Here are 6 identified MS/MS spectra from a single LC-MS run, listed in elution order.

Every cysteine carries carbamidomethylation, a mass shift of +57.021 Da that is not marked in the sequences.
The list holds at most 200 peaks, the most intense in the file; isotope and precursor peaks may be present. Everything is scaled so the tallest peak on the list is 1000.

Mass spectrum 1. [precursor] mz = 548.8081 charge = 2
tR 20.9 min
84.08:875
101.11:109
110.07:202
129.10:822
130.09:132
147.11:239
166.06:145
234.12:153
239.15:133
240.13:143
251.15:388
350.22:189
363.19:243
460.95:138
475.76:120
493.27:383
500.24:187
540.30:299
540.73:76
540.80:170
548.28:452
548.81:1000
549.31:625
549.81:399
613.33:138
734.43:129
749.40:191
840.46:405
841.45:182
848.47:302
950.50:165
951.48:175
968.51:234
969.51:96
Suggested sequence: KQNLLHSEK
Confidence: high
Alternatives: nothing close
Interpreted peaks: 84.08: Imm-K-NH3, 101.11: a1, 110.07: Imm-H, 129.10: y1-H2O, 130.09: y1-NH3, 147.11: y1, 239.15: b2-H2O, 240.13: b2-NH3, 251.15: LH internal, 363.19: y3, 475.76: b8++, 500.24: y4, 540.30: prec-NH3++, 540.80: prec-NH3++ isotope, 548.81: prec++, 549.31: prec++ isotope, 549.81: prec++ 2nd isotope, 613.33: y5, 734.43: b6, 840.46: y7, 841.45: y7 isotope, 950.50: b8, 951.48: y8-NH3, 968.51: y8, 969.51: y8 isotope

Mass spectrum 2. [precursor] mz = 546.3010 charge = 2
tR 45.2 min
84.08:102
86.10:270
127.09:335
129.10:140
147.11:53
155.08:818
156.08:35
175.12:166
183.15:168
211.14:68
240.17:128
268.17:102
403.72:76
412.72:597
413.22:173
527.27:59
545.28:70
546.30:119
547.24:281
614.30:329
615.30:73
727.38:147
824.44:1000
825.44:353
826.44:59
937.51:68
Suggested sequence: GPLPLSSQHR
Confidence: high
Alternatives: nothing close
Interpreted peaks: 86.10: Imm-L/I, 127.09: a2, 155.08: b2, 156.08: b2 isotope, 175.12: y1, 183.15: PL-CO internal, 211.14: PL internal, 240.17: a3, 268.17: b3, 403.72: y7-H2O++, 412.72: y7++, 413.22: y7++ isotope, 527.27: y4, 546.30: prec++, 614.30: y5, 615.30: y5 isotope, 727.38: y6, 824.44: y7, 825.44: y7 isotope, 826.44: y7 2nd isotope

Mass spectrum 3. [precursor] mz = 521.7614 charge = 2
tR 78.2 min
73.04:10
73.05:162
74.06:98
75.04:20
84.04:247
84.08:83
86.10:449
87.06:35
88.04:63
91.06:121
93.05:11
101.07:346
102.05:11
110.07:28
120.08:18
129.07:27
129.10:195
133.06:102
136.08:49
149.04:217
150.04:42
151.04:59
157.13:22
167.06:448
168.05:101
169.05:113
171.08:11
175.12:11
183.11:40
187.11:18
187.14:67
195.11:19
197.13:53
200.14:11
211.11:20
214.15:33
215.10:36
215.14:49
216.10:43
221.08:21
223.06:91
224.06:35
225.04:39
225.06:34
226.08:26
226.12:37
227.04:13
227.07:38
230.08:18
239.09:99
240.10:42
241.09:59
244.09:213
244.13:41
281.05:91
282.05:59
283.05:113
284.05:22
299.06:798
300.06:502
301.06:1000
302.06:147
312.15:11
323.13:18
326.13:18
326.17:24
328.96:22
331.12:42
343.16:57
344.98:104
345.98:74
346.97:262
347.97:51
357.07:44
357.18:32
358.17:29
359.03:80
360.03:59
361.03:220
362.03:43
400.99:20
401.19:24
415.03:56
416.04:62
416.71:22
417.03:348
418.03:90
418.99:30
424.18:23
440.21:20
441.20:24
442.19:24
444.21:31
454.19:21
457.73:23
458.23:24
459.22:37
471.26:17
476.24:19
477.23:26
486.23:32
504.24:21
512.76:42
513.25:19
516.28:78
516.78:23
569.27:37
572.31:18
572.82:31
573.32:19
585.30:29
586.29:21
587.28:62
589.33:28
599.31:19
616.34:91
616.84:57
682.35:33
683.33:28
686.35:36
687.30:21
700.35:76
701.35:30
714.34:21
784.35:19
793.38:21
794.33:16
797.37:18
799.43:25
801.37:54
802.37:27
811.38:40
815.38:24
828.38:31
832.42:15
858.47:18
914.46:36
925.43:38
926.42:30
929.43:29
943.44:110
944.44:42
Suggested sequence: QLSEEPSPR
Confidence: fairly high
Alternatives: nothing close
Interpreted peaks: 84.04: Imm-E-H2O, 86.10: Imm-L/I, 101.07: a1, 102.05: Imm-E, 175.12: y1, 214.15: a2, 312.15: b3-NH3, 401.19: y7++, 440.21: b4-H2O, 441.20: b4-NH3, 457.73: y8++, 458.23: b4, 512.76: prec-H2O++, 513.25: prec-NH3++, 569.27: b5-H2O, 585.30: y5, 587.28: b5, 714.34: y6, 784.35: y7-NH3, 801.37: y7, 802.37: y7 isotope, 914.46: y8

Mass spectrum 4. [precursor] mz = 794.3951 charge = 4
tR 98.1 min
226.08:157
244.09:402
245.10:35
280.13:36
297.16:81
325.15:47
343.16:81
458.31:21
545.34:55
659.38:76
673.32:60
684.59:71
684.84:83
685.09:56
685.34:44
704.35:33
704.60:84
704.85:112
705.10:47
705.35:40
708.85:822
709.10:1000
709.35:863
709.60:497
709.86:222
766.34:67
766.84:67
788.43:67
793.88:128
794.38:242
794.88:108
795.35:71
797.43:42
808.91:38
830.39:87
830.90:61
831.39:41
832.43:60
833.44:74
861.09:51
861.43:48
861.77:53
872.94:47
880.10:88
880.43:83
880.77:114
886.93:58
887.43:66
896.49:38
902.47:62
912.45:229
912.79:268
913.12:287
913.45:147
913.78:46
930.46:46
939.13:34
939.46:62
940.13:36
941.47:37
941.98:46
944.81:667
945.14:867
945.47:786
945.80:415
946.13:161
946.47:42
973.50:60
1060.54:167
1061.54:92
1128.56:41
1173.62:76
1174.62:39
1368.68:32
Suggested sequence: ENVPPGPEVCITHQEGEKISANENSLAVR
Confidence: high
Alternatives: nothing close
Interpreted peaks: 226.08: b2-H2O, 244.09: b2, 245.10: b2 isotope, 325.15: b3-H2O, 343.16: b3, 458.31: y4, 545.34: y5, 659.38: y6, 708.85: y26++++, 709.10: y26++++ isotope, 709.35: y26++++ 2nd isotope, 709.60: y26++++ 3rd isotope, 788.43: y7, 808.91: y15++, 861.09: y23+++, 861.43: y23+++ isotope, 861.77: y23+++ 2nd isotope, 872.94: y16++, 880.10: y24+++, 880.43: y24+++ isotope, 880.77: y24+++ 2nd isotope, 902.47: y8, 912.45: y25+++, 912.79: y25+++ isotope, 913.12: y25+++ 2nd isotope, 913.45: y25+++ 3rd isotope, 941.47: y17++, 941.98: y17++ isotope, 944.81: y26+++, 945.14: y26+++ isotope, 945.47: y26+++ 2nd isotope, 945.80: y26+++ 3rd isotope, 973.50: y9, 1060.54: y10, 1061.54: y10 isotope, 1128.56: y20++, 1173.62: y11, 1174.62: y11 isotope

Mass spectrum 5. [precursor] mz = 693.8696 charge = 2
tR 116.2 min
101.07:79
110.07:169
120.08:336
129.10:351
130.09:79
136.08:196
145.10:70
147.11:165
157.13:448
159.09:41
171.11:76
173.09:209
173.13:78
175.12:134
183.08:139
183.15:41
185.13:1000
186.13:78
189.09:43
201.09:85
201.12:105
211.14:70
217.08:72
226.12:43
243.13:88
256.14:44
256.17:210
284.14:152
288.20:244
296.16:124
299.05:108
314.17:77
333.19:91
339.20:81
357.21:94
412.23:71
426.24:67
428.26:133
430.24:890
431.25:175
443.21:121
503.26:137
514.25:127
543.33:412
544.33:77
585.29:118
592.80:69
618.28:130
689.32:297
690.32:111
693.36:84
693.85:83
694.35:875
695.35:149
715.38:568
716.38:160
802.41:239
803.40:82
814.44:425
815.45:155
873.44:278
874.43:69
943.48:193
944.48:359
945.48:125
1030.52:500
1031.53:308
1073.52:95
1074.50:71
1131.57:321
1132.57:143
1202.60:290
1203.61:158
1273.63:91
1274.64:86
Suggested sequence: LAATSEVGDLPWK
Confidence: high
Alternatives: nothing close
Interpreted peaks: 129.10: y1-H2O, 130.09: y1-NH3, 145.10: AT-CO internal, 147.11: y1, 157.13: a2, 159.09: Imm-W, 173.09: AT internal, 183.15: LP-CO internal, 185.13: b2, 186.13: b2 isotope, 189.09: TS internal, 211.14: LP internal, 217.08: SE internal, 256.14: PW-CO internal, 256.17: b3, 284.14: PW internal, 333.19: y2, 339.20: b4-H2O, 357.21: b4, 412.23: y3-H2O, 426.24: b5-H2O, 430.24: y3, 431.25: y3 isotope, 543.33: y4, 544.33: y4 isotope, 592.80: y11-H2O++, 715.38: y6, 716.38: y6 isotope, 814.44: y7, 815.45: y7 isotope, 943.48: y8, 1030.52: y9, 1031.53: y9 isotope, 1131.57: y10, 1132.57: y10 isotope, 1202.60: y11, 1203.61: y11 isotope

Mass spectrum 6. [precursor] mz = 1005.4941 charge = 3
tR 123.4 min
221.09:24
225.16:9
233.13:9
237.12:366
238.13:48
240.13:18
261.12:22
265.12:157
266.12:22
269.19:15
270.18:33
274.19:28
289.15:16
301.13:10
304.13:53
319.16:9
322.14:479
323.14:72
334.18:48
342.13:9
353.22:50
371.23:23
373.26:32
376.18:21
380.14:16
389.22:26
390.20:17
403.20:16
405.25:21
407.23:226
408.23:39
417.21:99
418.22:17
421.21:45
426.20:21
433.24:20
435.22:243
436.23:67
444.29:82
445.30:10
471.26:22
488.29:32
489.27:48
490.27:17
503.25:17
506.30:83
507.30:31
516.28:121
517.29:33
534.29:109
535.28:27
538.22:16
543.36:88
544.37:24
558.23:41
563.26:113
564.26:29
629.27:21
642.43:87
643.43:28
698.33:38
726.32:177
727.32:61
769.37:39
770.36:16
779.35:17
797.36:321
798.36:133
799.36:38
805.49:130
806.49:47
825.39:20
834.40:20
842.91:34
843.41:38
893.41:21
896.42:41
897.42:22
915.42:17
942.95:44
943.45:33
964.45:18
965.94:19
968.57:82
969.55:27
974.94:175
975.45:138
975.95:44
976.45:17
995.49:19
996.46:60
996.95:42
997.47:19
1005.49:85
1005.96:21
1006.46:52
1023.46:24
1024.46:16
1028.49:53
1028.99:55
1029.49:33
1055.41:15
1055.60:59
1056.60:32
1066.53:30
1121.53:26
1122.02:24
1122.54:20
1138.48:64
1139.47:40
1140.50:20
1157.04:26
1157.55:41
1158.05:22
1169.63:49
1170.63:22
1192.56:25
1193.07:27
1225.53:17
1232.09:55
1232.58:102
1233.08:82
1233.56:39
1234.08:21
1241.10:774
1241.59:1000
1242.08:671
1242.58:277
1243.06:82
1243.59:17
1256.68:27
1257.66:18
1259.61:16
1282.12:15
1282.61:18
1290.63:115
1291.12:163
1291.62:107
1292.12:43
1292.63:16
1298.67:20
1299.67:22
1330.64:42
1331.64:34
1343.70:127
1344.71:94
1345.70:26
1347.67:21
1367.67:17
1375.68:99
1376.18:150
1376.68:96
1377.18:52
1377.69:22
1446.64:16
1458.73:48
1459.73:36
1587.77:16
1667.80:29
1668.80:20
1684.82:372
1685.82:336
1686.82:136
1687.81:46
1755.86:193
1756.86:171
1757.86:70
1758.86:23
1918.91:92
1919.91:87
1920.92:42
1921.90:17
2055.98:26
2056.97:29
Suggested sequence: TYGLVPAAGEHYAPEDSSNSYYVVAVVR
Confidence: fairly high
Alternatives: nothing close
Interpreted peaks: 221.09: YG internal, 237.12: a2, 238.13: a2 isotope, 240.13: PAA internal, 265.12: b2, 266.12: b2 isotope, 270.18: GLV internal, 274.19: y2, 301.13: HY internal, 304.13: b3-H2O, 322.14: b3, 323.14: b3 isotope, 334.18: YGL internal, 342.13: PED internal, 373.26: y3, 407.23: a4, 408.23: a4 isotope, 417.21: b4-H2O, 418.22: b4-H2O isotope, 426.20: PAAGE internal, 433.24: YGLV internal, 435.22: b4, 436.23: b4 isotope, 444.29: y4, 445.30: y4 isotope, 506.30: a5, 507.30: a5 isotope, 516.28: b5-H2O, 517.29: b5-H2O isotope, 534.29: b5, 543.36: y5, 544.37: y5 isotope, 563.26: PAAGEH internal, 564.26: PAAGEH internal isotope, 642.43: y6, 643.43: y6 isotope, 805.49: y7, 806.49: y7 isotope, 834.40: y15-NH3++, 842.91: y15++, 843.41: y15++ isotope, 968.57: y8, 1005.49: prec+++, 1028.49: y18++, 1028.99: y18++ isotope, 1029.49: y18++ 2nd isotope, 1055.60: y9, 1056.60: y9 isotope, 1121.53: y20++, 1122.02: y20++ isotope, 1122.54: y20++ 2nd isotope, 1157.04: y21++, 1157.55: y21++ isotope, 1158.05: y21++ 2nd isotope, 1169.63: y10, 1170.63: y10 isotope, 1192.56: y22++, 1193.07: y22++ isotope, 1232.09: y23-H2O++, 1232.58: y23-NH3++, 1233.08: y23-NH3++ isotope, 1241.10: y23++, 1241.59: y23++ isotope, 1242.08: y23++ 2nd isotope, 1242.58: y23++ 3rd isotope, 1256.68: y11, 1259.61: b12, 1282.12: y24-NH3++, 1290.63: y24++, 1291.12: y24++ isotope, 1291.62: y24++ 2nd isotope, 1292.12: y24++ 3rd isotope, 1330.64: b13, 1331.64: b13 isotope, 1343.70: y12, 1344.71: y12 isotope, 1345.70: y12 2nd isotope, 1375.68: y26++, 1376.18: y26++ isotope, 1376.68: y26++ 2nd isotope, 1377.18: y26++ 3rd isotope, 1458.73: y13, 1459.73: y13 isotope, 1587.77: y14, 1667.80: y15-NH3, 1668.80: y15-NH3 isotope, 1684.82: y15, 1685.82: y15 isotope, 1686.82: y15 2nd isotope, 1687.81: y15 3rd isotope, 1755.86: y16, 1756.86: y16 isotope, 1757.86: y16 2nd isotope, 1758.86: y16 3rd isotope, 1918.91: y17, 1919.91: y17 isotope, 1920.92: y17 2nd isotope, 2055.98: y18, 2056.97: y18 isotope

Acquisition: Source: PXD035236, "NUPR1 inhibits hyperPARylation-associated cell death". The sample material stems from Homo sapiens. Experimental condition: strain: MiaPaCa-2; material: cell lysate immunoprecipitate; genotype: Flag-NUPR1 overexpression; treatment: glucose starvation; time: 24 h; extract: anti-Flag immunoprecipitation. For digestion, trypsin was used. The measurements used Q Exactive Plus as the mass spectrometer and HCD for fragmentation.